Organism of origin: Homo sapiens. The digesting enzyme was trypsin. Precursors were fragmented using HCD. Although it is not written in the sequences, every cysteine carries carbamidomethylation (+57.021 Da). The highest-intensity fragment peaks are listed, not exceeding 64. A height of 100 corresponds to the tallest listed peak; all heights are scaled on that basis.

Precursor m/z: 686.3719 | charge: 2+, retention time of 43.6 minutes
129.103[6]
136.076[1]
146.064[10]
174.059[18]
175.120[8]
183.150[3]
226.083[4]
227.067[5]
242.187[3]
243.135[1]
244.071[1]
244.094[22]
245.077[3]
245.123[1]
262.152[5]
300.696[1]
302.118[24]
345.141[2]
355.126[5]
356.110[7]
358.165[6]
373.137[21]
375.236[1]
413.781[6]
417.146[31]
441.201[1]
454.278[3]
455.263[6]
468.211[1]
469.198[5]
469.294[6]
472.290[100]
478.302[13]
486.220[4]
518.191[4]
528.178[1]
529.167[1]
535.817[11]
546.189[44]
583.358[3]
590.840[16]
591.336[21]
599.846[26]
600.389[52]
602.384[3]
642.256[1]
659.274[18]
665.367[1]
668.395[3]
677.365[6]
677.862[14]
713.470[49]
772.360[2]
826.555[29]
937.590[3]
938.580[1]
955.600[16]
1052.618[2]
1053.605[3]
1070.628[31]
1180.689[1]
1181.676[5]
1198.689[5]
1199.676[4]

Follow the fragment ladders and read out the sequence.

Neutral precursor mass: 1370.729 Da, from m/z 686.3719 at charge 2+.

y ladder from the C-terminus, baseline water + proton = 19.018:
y1 175.120: +156.102 = R
y2 262.152: +87.032 = S
y3 375.236: +113.084 = L/I
y4 472.290: +97.054 = P
y5 600.389: +128.099 = K
y6 713.470: +113.081 = L/I
y7 826.555: +113.085 = L/I
y8 955.600: +129.045 = E
y9 1070.628: +115.028 = D
y10 1198.689: +128.061 = Q
MH+ - last y ion: 173.05 = M with the terminal +42.01

From a start of one proton (1.007), the b ions read from the N-terminal end:
b1 174.059: +173.052 = M with the terminal +42.01
b2 302.118: +128.059 = Q
b3 417.146: +115.028 = D
b4 546.189: +129.043 = E
b5 659.274: +113.085 = L/I
b6 772.360: +113.086 = L/I

The peptide comes out as (+42.01)-MQDELLKPISR, calculated mass 1370.723 Da. The mass differences alone cannot distinguish L from I.

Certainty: 99%
Fragment matches: y1 (175.120) | y2 (262.152) | y3 (375.236) | y4 (472.290) | y5 (600.389) | y5++ (300.696) | y6 (713.470) | y7 (826.555) | y7++ (413.781) | y8 (955.600) | y8++ (478.302) | y9 (1070.628) | y9++ (535.817) | y10 (1198.689) | y10++ (599.846) | b1 (174.059) | b2 (302.118) | b3 (417.146) | b4 (546.189) | b5 (659.274) | b6 (772.360) | y2-NH3 (245.123) | y4-H2O (454.278) | y4-NH3 (455.263) | y5-NH3 (583.358) | y8-H2O (937.590) | y8-NH3 (938.580) | y8-H2O++ (469.294) | y9-H2O (1052.618) | y9-NH3 (1053.605) | y10-H2O++ (590.840) | y10-NH3++ (591.336) | b4-H2O (528.178) | b4-NH3 (529.167) | a1 (146.064) | a4 (518.191) | precursor-H2O++ (677.365) | precursor-NH3++ (677.862) | internal DE-H2O (227.067) | internal LK (242.187) | internal EL (243.135) | internal QD (244.094) | internal DE (245.077) | internal QDE-H2O (355.126) | internal DEL (358.165) | internal QDE (373.137) | internal QDEL (486.220)